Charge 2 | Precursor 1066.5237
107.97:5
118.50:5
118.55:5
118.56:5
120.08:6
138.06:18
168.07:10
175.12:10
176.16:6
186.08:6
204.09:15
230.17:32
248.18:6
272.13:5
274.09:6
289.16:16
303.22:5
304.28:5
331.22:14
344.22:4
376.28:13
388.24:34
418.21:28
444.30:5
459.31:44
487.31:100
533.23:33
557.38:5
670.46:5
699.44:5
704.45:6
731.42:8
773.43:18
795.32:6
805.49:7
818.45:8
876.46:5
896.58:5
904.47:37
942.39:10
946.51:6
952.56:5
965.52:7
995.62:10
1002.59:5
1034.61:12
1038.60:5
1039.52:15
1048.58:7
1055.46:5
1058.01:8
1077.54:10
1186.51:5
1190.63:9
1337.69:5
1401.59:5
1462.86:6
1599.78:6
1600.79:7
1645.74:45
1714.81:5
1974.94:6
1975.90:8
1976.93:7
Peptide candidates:
* [TMT6plex]-TGVPFSQMIFFDDENR (0.99)
Mods: a TMT 6/10/11-plex tag on the N-terminus; Formula: C93[13C]4H143N22[15N]O29S; Theoretical neutral mass: 2131.0247 Da; Error: +3.8 ppm; Backbone bonds with an ion: 13 of 15; Neutral mass: 2131.033 Da; Order taken from the database: P4-F5, F11-D12
Assignments: 487.31 = b3, 1645.74 = y13, 459.31 = a3, 388.24 = b2, 533.23 = y4, 230.17 = cleaved tag, 418.21 = y3, 289.16 = y2, 331.22 = b1, 942.39 = y7, 175.12 = y1, 1077.54 = b8, 1190.63 = b9, 1058.01 = p-NH3++, 731.42 = b5, 818.45 = b6, 1600.79 = b12 M+1, 795.32 = y6, 1599.78 = b12, 120.08 = Imm-F, 946.51 = b7, 303.22 = a1, 1337.69 = b10, 1186.51 = y9, 272.13 = y2-NH3, 1714.81 = b13, 1055.46 = y8, 1401.59 = y11

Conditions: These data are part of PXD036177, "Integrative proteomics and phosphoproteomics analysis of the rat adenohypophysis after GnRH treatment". The sample material stems from Rattus norvegicus. Sample details: material: adenohypophysis; multiplexed conditions: negative control and GnRH (gonadorelin) treated. The proteins had been digested by trypsin. The measurements used Q Exactive HF as the mass spectrometer and HCD for fragmentation.